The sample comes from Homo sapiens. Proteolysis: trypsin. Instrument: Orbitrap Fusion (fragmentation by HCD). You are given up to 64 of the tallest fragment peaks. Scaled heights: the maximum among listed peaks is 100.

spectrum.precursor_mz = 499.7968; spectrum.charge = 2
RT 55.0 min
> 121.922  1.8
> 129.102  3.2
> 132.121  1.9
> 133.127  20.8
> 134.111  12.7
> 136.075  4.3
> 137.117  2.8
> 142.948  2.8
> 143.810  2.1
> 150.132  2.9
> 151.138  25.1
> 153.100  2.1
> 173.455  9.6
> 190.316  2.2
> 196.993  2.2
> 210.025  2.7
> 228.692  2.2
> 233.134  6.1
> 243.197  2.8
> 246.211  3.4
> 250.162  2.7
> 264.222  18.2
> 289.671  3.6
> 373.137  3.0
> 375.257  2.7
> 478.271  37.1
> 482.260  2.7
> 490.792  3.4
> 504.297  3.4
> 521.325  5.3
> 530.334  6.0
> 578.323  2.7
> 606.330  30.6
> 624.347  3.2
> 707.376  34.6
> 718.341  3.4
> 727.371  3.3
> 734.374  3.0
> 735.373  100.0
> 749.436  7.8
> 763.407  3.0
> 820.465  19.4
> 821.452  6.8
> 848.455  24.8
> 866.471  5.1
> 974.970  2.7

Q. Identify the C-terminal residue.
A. Lysine (K).

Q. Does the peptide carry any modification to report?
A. Yes, the peptide carries a heavy SILAC label on R2 and a SILAC label on K8.

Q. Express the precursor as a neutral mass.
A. Multiplying (m/z − 1.00728) by 2 gives a neutral mass of 997.579 Da.

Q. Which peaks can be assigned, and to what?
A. {"151.138": "y1 +K(+4)", "264.222": "y2 +L", "521.325": "y4 +QE", "749.436": "y6 +LD", "250.162": "b2 +SR(+6)", "478.271": "b4 +LD", "606.330": "b5 +Q", "735.373": "b6 +E", "848.455": "b7 +L", "133.127": "y1-H2O", "134.111": "y1-NH3", "246.211": "y2-H2O", "375.257": "y3-H2O", "504.297": "y4-NH3", "233.134": "b2-NH3", "718.341": "b6-NH3", "707.376": "a6", "820.465": "a7", "490.792": "parent-H2O²⁺", "373.137": "internal-DQE"}

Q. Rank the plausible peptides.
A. SR(+6)LDQELK(+4)
Reliability: 0.99

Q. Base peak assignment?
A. Peak m/z 735.373 -> b6: the first 6 residues (SRLDQE), charge 1+.

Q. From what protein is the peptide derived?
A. Small ribosomal subunit protein uS4 (RPS9, P46781), residues 23 to 30.

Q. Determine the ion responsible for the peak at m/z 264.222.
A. Peak at m/z 264.222, assigned y2: the last 2 residues (LK), charge 1+.